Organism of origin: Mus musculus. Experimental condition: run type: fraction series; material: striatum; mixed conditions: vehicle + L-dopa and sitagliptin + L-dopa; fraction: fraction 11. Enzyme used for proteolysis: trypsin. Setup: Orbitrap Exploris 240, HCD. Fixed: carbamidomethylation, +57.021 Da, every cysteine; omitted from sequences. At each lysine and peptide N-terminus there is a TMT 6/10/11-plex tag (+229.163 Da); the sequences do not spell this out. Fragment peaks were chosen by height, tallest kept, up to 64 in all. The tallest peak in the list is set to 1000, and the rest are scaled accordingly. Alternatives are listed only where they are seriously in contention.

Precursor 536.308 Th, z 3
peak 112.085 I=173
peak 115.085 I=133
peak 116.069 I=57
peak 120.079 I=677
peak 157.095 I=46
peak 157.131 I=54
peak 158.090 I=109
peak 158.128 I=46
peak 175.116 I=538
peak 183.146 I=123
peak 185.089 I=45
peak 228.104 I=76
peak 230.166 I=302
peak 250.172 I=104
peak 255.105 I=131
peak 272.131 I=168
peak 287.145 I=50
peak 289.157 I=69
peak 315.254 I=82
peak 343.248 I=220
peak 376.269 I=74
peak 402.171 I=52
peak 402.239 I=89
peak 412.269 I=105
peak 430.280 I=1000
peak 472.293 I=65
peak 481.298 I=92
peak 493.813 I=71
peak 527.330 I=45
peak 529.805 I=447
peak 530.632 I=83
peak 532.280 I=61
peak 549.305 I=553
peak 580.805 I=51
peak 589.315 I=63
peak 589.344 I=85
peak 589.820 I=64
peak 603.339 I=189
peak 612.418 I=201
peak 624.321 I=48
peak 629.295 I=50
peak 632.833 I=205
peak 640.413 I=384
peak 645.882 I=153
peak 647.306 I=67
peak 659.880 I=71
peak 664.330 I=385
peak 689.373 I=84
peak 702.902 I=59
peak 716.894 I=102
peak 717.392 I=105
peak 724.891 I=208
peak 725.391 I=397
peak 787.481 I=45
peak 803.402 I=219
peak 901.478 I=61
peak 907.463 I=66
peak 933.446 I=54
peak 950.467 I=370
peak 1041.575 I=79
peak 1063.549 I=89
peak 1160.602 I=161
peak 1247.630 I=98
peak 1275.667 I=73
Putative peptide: LSPIFRDFLNR [very high, 99%]
Theoretical neutral mass: 1605.9194 Da
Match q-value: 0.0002
Ions assigned: 175.116 [y1+ +R], 289.157 [y2+ +N], 402.239 [y3+ +L], 549.305 [y4+ +F], 664.330 [y5+ +D], 589.315 [y9++], 632.833 [y10++ +S], 343.248 [b1+ +L], 430.280 [b2+ +S], 527.330 [b3+ +P], 640.413 [b4+ +I], 787.481 [b5+ +F], 472.293 [b6++ +R], 529.805 [b7++ +D], 603.339 [b8++ +F], 659.880 [b9++ +L], 716.894 [b10++ +N], 158.090 [y1-NH3+], 272.131 [y2-NH3+], 532.280 [y4-NH3+], 647.306 [y5-NH3+], 803.402 [y6-NH3+], 950.467 [y7-NH3+], 1063.549 [y8-NH3+], 1160.602 [y9-NH3+], 580.805 [y9-NH3++], 1247.630 [y10-NH3+], 624.321 [y10-NH3++], 412.269 [b2-H2O+], 1041.575 [b7-NH3+], 315.254 [a1+], 612.418 [a4+], 530.632 [precursor-NH3+++], 157.095 [internal-SP-CO], 185.089 [internal-SP], 112.085 [imm(R-NH3)], 120.079 [imm(F)], 230.166 [cleaved tag], 589.820 [y9++ isotope], 717.392 [b10++ isotope]